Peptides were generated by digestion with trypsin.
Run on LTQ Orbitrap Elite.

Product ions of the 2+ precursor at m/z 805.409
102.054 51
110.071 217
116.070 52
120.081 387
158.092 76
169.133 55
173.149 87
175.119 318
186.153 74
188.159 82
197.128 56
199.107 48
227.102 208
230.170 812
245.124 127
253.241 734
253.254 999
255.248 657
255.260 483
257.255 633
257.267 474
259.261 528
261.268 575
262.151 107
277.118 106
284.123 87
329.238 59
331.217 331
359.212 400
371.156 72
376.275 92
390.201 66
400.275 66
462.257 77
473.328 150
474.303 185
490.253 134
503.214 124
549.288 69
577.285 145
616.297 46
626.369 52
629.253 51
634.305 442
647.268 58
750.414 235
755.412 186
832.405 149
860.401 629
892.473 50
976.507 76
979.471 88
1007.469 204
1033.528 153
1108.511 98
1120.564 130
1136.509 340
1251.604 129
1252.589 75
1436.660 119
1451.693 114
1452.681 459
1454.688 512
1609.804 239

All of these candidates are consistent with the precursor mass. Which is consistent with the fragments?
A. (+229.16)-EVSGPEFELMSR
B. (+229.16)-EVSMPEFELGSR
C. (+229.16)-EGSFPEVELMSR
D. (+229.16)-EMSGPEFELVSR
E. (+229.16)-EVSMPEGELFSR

D, peptide (+229.16)-EMSGPEFELVSR. Ion types: b and y; matched: 4 for A, 4 for B, 4 for C, 15 for D and 4 for E.

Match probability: 99%
Peaks accounted for: y1 at 175.119; y2 at 262.151; y4 at 474.303; y6 at 750.414; y8 at 976.507; y9 at 1033.528; y10 at 1120.564; y11 at 1251.604; b1 at 359.212; b2 at 490.253; b3 at 577.285; b4 at 634.305; b6 at 860.401; b7 at 1007.469; b8 at 1136.509; y1-NH3 at 158.092; y2-NH3 at 245.124; b4-H2O at 616.297; a1 at 331.217; a2 at 462.257; a3 at 549.288; a6 at 832.405; a7 at 979.471; a8 at 1108.511; parent at 1609.804; internal GPE at 284.123; internal SGPE at 371.156; internal FEL at 390.201; internal PEFE at 503.214; imm E at 102.054; imm F at 120.081; whole tag at 230.170